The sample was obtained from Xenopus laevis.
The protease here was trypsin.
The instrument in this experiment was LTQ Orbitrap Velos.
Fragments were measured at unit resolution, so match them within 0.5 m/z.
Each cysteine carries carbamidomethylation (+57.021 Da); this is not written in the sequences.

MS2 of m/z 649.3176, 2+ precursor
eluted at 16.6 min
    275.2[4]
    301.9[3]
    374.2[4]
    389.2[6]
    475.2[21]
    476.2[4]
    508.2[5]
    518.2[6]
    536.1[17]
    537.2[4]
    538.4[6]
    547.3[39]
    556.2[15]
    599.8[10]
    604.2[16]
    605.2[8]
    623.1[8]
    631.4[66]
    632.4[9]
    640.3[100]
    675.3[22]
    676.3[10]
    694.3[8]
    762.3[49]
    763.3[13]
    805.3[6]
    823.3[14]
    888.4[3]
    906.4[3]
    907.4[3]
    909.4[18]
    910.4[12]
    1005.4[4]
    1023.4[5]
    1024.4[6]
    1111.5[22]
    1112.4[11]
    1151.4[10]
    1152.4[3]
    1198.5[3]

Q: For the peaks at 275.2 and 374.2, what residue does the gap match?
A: Delta = 99.0; match: valine (V) (residue mass 99.1).

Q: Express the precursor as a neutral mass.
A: Applying (m/z − 1.00728) × 2 yields 1296.621 Da.

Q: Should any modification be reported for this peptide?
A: No, none.

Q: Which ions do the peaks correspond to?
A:
275.2: y(2)
374.2: y(3)
475.2: y(4)
604.2: y(5)
675.3: y(6)
762.3: y(7)
909.4: y(8)
1024.4: y(9)
1111.5: y(10)
556.2: y(10) 2+
1198.5: y(11)
599.8: y(11) 2+
389.2: b(4)
536.1: b(5)
623.1: b(6)
694.3: b(7)
823.3: b(8)
1023.4: b(10)
1151.4: b(11)
547.3: y(10)-H2O 2+
518.2: b(5)-H2O
805.3: b(8)-H2O
906.4: b(9)-H2O
1005.4: b(10)-H2O
508.2: a(5)
640.3: p-H2O 2+
476.2: y(4) isotope
537.2: b(5) isotope
676.3: y(6) isotope
763.3: y(7) isotope
910.4: y(8) isotope
1112.4: y(10) isotope
1152.4: b(11) isotope

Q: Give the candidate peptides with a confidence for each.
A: VSSDFSAETVQK
Estimated confidence: confident
Could also be: n/a

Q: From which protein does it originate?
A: Protein FAM114A2 (XELAEV_18019985mg, A0A974D6Y5), residues 230 to 241 (other genes whose proteins hold it: 1).

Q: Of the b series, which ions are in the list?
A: b4, b5, b6, b7, b8, b10 and b11.

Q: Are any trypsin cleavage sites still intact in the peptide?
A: There are none.